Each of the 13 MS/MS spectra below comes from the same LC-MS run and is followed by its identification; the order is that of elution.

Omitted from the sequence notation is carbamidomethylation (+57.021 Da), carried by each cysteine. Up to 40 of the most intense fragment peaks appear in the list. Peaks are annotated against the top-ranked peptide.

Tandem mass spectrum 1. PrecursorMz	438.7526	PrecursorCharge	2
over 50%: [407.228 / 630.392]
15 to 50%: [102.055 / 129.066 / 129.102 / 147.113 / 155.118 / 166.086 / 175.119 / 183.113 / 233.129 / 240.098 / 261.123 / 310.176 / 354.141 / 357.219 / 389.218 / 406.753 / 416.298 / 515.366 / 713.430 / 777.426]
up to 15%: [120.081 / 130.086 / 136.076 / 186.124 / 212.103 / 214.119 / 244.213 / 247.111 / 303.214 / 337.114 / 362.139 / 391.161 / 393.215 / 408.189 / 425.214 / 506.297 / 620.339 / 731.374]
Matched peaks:
y1 +R: 175.119
y2 +K: 303.214
y3 +L: 416.298
y4 +V: 515.366
y5 +D: 630.392
y6 +M[Oxidation]: 777.426
y6^2: 389.218
b2 +VM[Oxidation]: 247.111
b3 +D: 362.139
y6-CH4SO: 713.430
y6-CH4SO^2: 357.219
b2-CH4SO: 183.113
p-CH4SO^2: 406.753
Best hit: VM[Oxidation]DVLKR
Confidence in the match: 0.99
Mass error: +0.9 ppm
Matched intensity: 42%
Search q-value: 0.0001
Observed mass: 875.491 Da

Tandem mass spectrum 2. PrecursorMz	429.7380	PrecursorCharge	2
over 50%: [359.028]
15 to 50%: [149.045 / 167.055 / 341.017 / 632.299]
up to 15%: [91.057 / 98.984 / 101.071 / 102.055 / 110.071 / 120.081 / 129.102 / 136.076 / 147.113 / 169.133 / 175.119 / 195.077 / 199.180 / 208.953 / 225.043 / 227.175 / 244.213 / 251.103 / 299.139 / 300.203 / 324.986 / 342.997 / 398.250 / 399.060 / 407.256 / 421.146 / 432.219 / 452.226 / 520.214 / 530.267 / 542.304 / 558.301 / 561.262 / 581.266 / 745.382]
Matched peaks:
y1 +R: 175.119
y3 +QE: 432.219
y4 +E: 561.262
y5 +A: 632.299
y6 +L: 745.382
b2 +LL: 227.175
a2: 199.180
Imm-Q: 101.071
Imm-E: 102.055
Best hit: LLAEQER
Confidence in the match: 0.99
Mass error: +0.9 ppm
Matched intensity: 23%
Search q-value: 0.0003
Organism: Entamoeba histolytica
Observed mass: 857.461 Da

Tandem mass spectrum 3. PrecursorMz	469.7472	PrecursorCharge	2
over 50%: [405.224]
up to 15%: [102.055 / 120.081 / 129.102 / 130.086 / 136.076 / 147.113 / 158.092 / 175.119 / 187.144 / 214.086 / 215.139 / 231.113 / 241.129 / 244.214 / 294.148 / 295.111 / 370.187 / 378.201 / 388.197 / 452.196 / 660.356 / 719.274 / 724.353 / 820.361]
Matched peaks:
y1 +K: 147.113
y2 +M[Oxidation]: 294.148
y6: 724.353
b2 +LT: 215.139
y1-H2O: 129.102
y1-NH3: 130.086
y6-CH4SO: 660.356
a2: 187.144
Best hit: LTDTTIM[Oxidation]K
Confidence in the match: 0.90
Mass error: +0.9 ppm
Matched intensity: 10%
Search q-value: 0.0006
Organism: Entamoeba histolytica
Observed mass: 937.480 Da

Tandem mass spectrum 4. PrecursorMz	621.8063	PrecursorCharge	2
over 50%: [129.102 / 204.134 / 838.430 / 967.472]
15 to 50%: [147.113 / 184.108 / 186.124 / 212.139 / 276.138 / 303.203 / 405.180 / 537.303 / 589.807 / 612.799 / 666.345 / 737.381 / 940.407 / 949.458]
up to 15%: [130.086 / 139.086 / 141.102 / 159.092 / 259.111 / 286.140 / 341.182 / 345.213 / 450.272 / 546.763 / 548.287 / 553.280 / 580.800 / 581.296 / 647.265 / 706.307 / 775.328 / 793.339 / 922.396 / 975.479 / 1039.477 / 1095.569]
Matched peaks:
y1 +K: 147.113
y2 +G: 204.134
y3 +V: 303.203
y4 +F: 450.272
y5 +S: 537.303
y6 +E: 666.345
y7 +A: 737.381
y8 +T: 838.430
y9 +E: 967.472
y10 +K: 1095.569
y10^2: 548.287
b2 +M[Oxidation]K: 276.138
b3 +E: 405.180
b6 +TAE: 706.307
b7 +S: 793.339
b8 +F: 940.407
b9 +V: 1039.477
y1-H2O: 129.102
y1-NH3: 130.086
y2-H2O: 186.124
y9-H2O: 949.458
b2-CH4SO: 212.139
b2-NH3: 259.111
b3-CH4SO: 341.182
b7-H2O: 775.328
b8-H2O: 922.396
b9-CH4SO: 975.479
p-CH4SO^2: 589.807
p-H2O^2: 612.799
Best hit: M[Oxidation]KETAESFVGK
Confidence in the match: 0.99
Mass error: +1.5 ppm
Matched intensity: 89%
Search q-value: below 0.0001
Organism: Entamoeba histolytica
Observed mass: 1241.598 Da

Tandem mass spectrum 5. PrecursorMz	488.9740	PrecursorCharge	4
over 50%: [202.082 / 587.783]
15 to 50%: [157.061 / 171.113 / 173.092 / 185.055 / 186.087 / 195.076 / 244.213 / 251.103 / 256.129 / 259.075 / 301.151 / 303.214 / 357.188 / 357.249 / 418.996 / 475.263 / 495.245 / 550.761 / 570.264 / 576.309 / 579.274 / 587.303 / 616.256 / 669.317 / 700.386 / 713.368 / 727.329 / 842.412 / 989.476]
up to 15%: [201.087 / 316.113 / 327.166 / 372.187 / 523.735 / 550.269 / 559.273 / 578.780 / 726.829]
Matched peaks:
y2 +RK: 303.214
y4 +GD: 475.263
y5 +T: 576.309
y6 +H: 713.368
y6^2: 357.188
y7 +E: 842.412
y8 +F: 989.476
y8^2: 495.245
y9^2 +Q: 559.273
y10^2 +G: 587.783
y11^2 +Y: 669.317
y12^2 +D: 726.829
b2 +SN: 202.082
b3 +V: 301.151
b4 +A: 372.187
b6 +ED: 616.256
y9-H2O^2: 550.269
y9-NH3^2: 550.761
y10-H2O^2: 578.780
y10-NH3^2: 579.274
b2-NH3: 185.055
int VA: 171.113
int AE-CO: 173.092
int GQ: 186.087
int AE: 201.087
int AED: 316.113
y12^2 13C: 727.329
Best hit: SNVAEDYGQFEHTGDRK
Confidence in the match: 0.99
Mass error: +0.4 ppm
Matched intensity: 74%
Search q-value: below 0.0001
Organism: Entamoeba histolytica
Observed mass: 1951.867 Da

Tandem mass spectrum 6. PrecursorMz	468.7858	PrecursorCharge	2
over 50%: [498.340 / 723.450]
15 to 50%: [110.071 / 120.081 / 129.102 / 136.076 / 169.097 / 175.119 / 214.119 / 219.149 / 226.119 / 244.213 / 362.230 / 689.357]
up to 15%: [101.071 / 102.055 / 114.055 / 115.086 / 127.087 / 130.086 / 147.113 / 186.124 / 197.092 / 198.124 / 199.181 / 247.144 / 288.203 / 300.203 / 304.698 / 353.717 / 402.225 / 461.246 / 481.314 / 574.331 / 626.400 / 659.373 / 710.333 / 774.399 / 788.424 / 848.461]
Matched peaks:
y1 +R: 175.119
y2 +L: 288.203
y4 +PL: 498.340
y5 +Q: 626.400
y6 +P: 723.450
y6^2: 362.230
b2 +VN: 214.119
y4-NH3: 481.314
y6-NH3^2: 353.717
b2-NH3: 197.092
a2: 186.124
int PQ-CO: 198.124
int PQ: 226.119
Imm-Q: 101.071
Best hit: VNPQPLLR
Confidence in the match: 0.99
Mass error: +1.9 ppm
Matched intensity: 50%
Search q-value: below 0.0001
Organism: Entamoeba histolytica
Observed mass: 935.557 Da

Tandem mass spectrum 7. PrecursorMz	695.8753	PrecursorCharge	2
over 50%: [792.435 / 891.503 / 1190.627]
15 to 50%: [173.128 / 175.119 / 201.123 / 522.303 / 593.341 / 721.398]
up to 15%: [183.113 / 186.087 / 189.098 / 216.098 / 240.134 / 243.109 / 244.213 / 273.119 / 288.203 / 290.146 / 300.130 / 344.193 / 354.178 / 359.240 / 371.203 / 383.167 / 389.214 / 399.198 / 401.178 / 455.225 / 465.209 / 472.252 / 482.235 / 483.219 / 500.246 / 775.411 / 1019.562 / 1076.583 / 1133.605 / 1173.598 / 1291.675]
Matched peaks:
y1 +R: 175.119
y2 +I: 288.203
y3 +A: 359.240
y4 +Y: 522.303
y5 +A: 593.341
y6 +Q: 721.398
y7 +A: 792.435
y8 +V: 891.503
y9 +Q: 1019.562
y10 +G: 1076.583
y11 +G: 1133.605
y12 +G: 1190.627
y13 +T: 1291.675
b2 +VT: 201.123
b6: 500.246
y7-NH3: 775.411
y12-NH3: 1173.598
b2-H2O: 183.113
b3-H2O: 240.134
b5-H2O: 354.178
b6-H2O: 482.235
b6-NH3: 483.219
a2: 173.128
a6: 472.252
int GQ: 186.087
int TGG: 216.098
int GGQ: 243.109
int TGGG: 273.119
int GGGQ: 300.130
Best hit: VTGGGQVAQAYAIR
Confidence in the match: 0.99
Mass error: -0.3 ppm
Matched intensity: 90%
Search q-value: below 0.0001
Observed mass: 1389.736 Da

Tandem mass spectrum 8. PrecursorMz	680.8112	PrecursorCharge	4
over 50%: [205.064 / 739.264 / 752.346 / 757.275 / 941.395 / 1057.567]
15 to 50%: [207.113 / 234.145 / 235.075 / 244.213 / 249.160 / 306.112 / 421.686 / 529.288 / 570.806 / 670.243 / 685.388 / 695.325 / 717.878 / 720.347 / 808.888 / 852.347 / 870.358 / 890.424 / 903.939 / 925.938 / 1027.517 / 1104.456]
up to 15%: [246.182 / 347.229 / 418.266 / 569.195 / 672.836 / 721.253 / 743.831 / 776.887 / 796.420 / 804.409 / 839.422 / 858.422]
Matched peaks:
y2 +SK: 234.145
y3 +I: 347.229
y4 +A: 418.266
y10: 1027.517
y13^2 +M[Oxidation]NT: 695.325
y14^2 +N: 752.346
y15^2 +I: 808.888
y16^2 +Y: 890.424
y17^2 +A: 925.938
b5: 569.195
b6 +T: 670.243
b7 +S: 757.275
b8 +I: 870.358
b9 +A: 941.395
b10 +Y: 1104.456
y14-CH4SO^2: 720.347
y14-NH3^2: 743.831
y15-CH4SO^2: 776.887
y16-CH4SO^2: 858.422
b7-H2O: 739.264
b8-H2O: 852.347
Best hit: DNSHDTSIAYINM[Oxidation]NTHDSAAQAISK
Confidence in the match: 0.99
Mass error: +0.5 ppm
Matched intensity: 57%
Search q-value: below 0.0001
Organism: Entamoeba histolytica
Observed mass: 2719.216 Da

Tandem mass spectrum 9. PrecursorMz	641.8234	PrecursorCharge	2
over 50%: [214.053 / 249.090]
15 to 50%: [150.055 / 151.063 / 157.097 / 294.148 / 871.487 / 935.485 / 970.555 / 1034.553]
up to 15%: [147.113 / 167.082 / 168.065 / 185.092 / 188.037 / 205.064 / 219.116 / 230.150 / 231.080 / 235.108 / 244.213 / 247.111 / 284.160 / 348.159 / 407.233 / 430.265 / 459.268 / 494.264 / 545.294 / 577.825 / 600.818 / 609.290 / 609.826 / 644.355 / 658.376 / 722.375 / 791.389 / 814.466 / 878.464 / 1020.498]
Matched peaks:
y1 +K: 147.113
y2 +M[Oxidation]: 294.148
y3 +L: 407.233
y4 +S: 494.264
y5 +D: 609.290
y6 +I: 722.375
y8 +GV: 878.464
y9 +G: 935.485
y10 +V: 1034.553
b2 +TM[Oxidation]: 249.090
b3 +V: 348.159
y2-CH4SO: 230.150
y4-CH4SO: 430.265
y5-CH4SO: 545.294
y6-CH4SO: 658.376
y8-CH4SO: 814.466
y9-CH4SO: 871.487
y10-CH4SO: 970.555
b2-CH4SO: 185.092
b2-H2O: 231.080
b3-CH4SO: 284.160
p-CH4SO^2: 609.826
int VG: 157.097
int M[Oxidation]V-CO: 219.116
int M[Oxidation]V: 247.111
Best hit: TM[Oxidation]VGGVIDSLM[Oxidation]K
Confidence in the match: 0.99
Mass error: +1.1 ppm
Matched intensity: 76%
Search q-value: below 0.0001
Observed mass: 1281.632 Da

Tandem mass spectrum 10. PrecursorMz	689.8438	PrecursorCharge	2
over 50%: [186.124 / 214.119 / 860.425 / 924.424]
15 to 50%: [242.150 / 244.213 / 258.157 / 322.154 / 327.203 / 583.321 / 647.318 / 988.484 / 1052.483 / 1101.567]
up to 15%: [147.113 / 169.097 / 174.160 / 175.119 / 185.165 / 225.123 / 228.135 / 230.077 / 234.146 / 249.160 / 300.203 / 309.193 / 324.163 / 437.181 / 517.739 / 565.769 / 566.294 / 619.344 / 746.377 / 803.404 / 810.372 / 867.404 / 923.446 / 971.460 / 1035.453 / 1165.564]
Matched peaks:
y1 +R: 175.119
y2 +M[Oxidation]: 322.154
y3 +D: 437.181
y5 +PL: 647.318
y7 +GY: 867.404
y8 +G: 924.424
y9 +Q: 1052.483
y10 +L: 1165.564
b2 +NV: 214.119
b3 +L: 327.203
y2-CH4SO: 258.157
y5-CH4SO: 583.321
y7-CH4SO: 803.404
y8-CH4SO: 860.425
y9-CH4SO: 988.484
y9-NH3: 1035.453
y9-H2O^2: 517.739
y10-CH4SO: 1101.567
b3-H2O: 309.193
a2: 186.124
int LQ: 242.150
Best hit: NVLQGGYPLDM[Oxidation]R
Confidence in the match: 0.99
Mass error: +1.4 ppm
Matched intensity: 82%
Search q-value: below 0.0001
Organism: Entamoeba histolytica
Observed mass: 1377.673 Da

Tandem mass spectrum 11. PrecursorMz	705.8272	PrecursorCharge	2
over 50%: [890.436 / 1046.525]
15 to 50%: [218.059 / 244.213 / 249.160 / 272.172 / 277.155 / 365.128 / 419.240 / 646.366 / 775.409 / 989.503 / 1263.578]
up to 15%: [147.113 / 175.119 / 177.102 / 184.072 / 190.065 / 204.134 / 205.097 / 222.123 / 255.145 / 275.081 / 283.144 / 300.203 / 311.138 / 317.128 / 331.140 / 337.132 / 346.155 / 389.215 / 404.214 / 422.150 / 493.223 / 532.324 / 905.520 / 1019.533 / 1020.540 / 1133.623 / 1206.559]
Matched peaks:
y1 +R: 175.119
y2 +P: 272.172
y3 +F: 419.240
y4 +L: 532.324
y5 +N: 646.366
y6 +E: 775.409
y7 +D: 890.436
y8 +V: 989.503
y9 +G: 1046.525
y10 +C: 1206.559
y11 +G: 1263.578
b2 +FG: 205.097
b3 +C: 365.128
b4 +G: 422.150
y2-NH3: 255.145
a2: 177.102
a3: 337.132
int GC-CO: 190.065
int GC: 218.059
int GCG: 275.081
int CGV: 317.128
Best hit: FGCGVDENLFPR
Confidence in the match: 0.99
Mass error: +0.0 ppm
Matched intensity: 68%
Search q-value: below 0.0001
Organism: Entamoeba histolytica
Observed mass: 1409.640 Da

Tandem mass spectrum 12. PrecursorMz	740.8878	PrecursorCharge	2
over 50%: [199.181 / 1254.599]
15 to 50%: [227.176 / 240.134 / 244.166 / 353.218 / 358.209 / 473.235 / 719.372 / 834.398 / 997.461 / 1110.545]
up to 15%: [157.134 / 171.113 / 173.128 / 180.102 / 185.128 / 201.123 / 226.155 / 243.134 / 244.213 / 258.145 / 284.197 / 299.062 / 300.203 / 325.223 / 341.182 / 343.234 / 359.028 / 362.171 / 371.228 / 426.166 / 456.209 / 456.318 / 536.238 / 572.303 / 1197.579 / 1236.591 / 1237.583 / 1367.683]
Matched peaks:
y2 +PK: 244.166
y3 +N: 358.209
y4 +D: 473.235
y5 +V: 572.303
y6 +F: 719.372
y7 +D: 834.398
y8 +Y: 997.461
y9 +L: 1110.545
y10 +S: 1197.579
y11 +G: 1254.599
y12 +L: 1367.683
b2 +IL: 227.176
b3 +G: 284.197
b4 +S: 371.228
y2-H2O: 226.155
y3-NH3: 341.182
y4-NH3: 456.209
y11-H2O: 1236.591
y11-NH3: 1237.583
b4-H2O: 353.218
a2: 199.181
a4: 343.234
int LG: 171.113
int SL-CO: 173.128
int SL: 201.123
int LGS-H2O: 240.134
int LGS: 258.145
int DFV: 362.171
int YDF: 426.166
Best hit: ILGSLYDFVDNPK
Confidence in the match: 0.99
Mass error: +0.1 ppm
Matched intensity: 90%
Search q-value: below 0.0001
Organism: Entamoeba histolytica
Observed mass: 1479.761 Da

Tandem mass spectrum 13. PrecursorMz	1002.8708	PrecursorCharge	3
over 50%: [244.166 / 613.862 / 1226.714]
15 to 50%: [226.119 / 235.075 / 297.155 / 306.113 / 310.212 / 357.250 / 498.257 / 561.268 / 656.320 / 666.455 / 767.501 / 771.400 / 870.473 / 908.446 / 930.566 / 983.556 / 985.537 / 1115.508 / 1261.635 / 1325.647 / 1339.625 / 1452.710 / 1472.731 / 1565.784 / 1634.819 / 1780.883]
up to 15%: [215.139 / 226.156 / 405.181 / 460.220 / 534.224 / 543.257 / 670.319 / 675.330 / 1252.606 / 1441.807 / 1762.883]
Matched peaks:
y2 +PK: 244.166
y3 +I: 357.250
y6 +PLV: 666.455
y7 +T: 767.501
y8 +Y: 930.566
y11 +PQA: 1226.714
y11^2: 613.862
y13 +SQ: 1441.807
b8: 908.446
b12: 1339.625
b12^2: 670.319
b13 +I: 1452.710
b14 +L: 1565.784
b16 +SQ: 1780.883
y2-H2O: 226.156
b15-H2O: 1634.819
b16-H2O: 1762.883
int QP: 226.119
int PQA: 297.155
int PLV: 310.212
int PQAY: 460.220
int PQAYT: 561.268
Best hit: SIDDLNLHPNGYILSQPQAYTPLVIPK
Confidence in the match: 0.90
Mass error: +1.4 ppm
Matched intensity: 66%
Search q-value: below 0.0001
Organism: Entamoeba histolytica
Observed mass: 3005.591 Da

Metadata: The origin of the sample is Entamoeba histolytica HM-1:IMSS. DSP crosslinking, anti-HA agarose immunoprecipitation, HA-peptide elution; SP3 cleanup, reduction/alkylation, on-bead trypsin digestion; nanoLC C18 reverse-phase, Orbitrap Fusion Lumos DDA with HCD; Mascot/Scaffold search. Recorded for this sample: strain: HM-1:IMSS; material: trophozoites; genotype: HA-EhRacM overexpression; treatment: DSP crosslinking; medium: BIS medium; extract: anti-HA co-immunoprecipitation eluate. Protease: trypsin. The spectra were recorded on Orbitrap Fusion Lumos.